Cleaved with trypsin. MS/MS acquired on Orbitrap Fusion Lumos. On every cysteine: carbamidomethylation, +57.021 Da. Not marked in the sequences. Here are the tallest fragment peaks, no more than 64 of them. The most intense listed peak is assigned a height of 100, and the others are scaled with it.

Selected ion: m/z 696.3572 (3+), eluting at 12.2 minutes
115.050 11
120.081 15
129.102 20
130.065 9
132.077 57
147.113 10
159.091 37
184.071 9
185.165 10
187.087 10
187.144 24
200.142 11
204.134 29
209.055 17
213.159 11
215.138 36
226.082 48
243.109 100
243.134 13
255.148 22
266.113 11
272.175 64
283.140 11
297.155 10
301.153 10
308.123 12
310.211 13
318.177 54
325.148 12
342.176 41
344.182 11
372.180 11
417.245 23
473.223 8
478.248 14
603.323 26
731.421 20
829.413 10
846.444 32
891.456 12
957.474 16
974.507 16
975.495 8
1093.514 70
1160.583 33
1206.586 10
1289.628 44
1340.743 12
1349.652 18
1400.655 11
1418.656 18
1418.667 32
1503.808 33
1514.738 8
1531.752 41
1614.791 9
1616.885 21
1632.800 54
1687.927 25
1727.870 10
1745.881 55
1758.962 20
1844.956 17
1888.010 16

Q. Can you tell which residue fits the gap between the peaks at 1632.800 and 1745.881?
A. The residue matching the gap of 113.081 is leucine or isoleucine (L/I), residue mass 113.084.

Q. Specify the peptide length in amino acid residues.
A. Residue count: 17.

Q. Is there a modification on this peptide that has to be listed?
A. Nope.

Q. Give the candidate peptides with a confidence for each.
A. NQVLTLEEWQDKWVNGK 0.99

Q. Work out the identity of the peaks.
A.
y1-H2O	129.10
y1	147.11
imm(W)	159.09
internal VL-CO	185.17
internal LT-CO	187.14
y2	204.13
internal VL	213.16
internal LT	215.14
b2-NH3	226.08
b2	243.11
internal LE	243.13
y3-NH3	301.15
y3	318.18
b3-NH3	325.15
b3	342.18
internal TLE	344.18
y4	417.25
internal TLEE	473.22
y5	603.32
y6	731.42
y7-NH3	829.41
y7	846.44
y8-NH3	957.47
y8	974.51
y9	1160.58
y10	1289.63
y11-H2O	1400.66
y11	1418.67
y12-NH3	1514.74
y12	1531.75
y13-H2O	1614.79
y13	1632.80
y14-H2O	1727.87
y14	1745.88
y15	1844.96

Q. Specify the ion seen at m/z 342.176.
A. Assignment for m/z 342.176: b3, i.e. the first 3 residues (NQV), charge 1+.

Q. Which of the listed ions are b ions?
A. b2 and b3.